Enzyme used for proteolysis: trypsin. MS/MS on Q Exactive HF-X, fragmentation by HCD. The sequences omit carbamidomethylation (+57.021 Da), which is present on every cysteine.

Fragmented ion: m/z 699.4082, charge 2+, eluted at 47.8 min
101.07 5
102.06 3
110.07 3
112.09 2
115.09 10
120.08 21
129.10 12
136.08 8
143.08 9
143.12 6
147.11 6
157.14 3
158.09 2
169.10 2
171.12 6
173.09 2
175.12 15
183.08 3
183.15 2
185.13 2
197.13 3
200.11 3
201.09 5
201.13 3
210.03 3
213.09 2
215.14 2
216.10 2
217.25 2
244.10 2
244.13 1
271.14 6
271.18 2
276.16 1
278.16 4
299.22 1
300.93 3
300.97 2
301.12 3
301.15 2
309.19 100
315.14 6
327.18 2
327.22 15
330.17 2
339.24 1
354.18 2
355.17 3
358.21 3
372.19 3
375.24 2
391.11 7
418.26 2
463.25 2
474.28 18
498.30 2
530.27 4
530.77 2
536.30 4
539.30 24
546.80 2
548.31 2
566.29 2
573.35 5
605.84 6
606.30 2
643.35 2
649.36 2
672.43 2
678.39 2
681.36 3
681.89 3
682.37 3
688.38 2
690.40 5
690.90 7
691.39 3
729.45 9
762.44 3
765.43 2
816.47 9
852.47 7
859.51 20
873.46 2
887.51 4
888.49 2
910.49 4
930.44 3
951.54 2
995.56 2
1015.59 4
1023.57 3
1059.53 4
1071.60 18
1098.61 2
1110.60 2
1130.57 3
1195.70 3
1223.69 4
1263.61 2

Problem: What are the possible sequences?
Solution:
  AVRPDGSLNISLR, very high

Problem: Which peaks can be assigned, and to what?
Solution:
ion	m/z
y1	175.12
y3	375.24
y8	859.51
y10	1071.60
y10^2	536.30
b2	171.12
b3	327.22
b5	539.30
b9	910.49
b10	1023.57
b11	1110.60
b12	1223.69
y1-NH3	158.09
y2-NH3	271.18
y3-NH3	358.21
y11-NH3^2	605.84
b11-H2O^2	546.80
a2	143.12
a3	299.22
a12	1195.70
precursor-H2O^2	690.40
precursor-NH3^2	690.90
GSLN internal	372.19
imm(R-NH3)	112.09

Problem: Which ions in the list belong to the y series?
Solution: y1, y3, y8 and y10.

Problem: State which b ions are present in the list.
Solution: b2, b3, b5, b9, b10, b11 and b12.

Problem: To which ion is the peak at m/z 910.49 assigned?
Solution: It is b9 at m/z 910.49: the first 9 residues (AVRPDGSLN), charge 1+.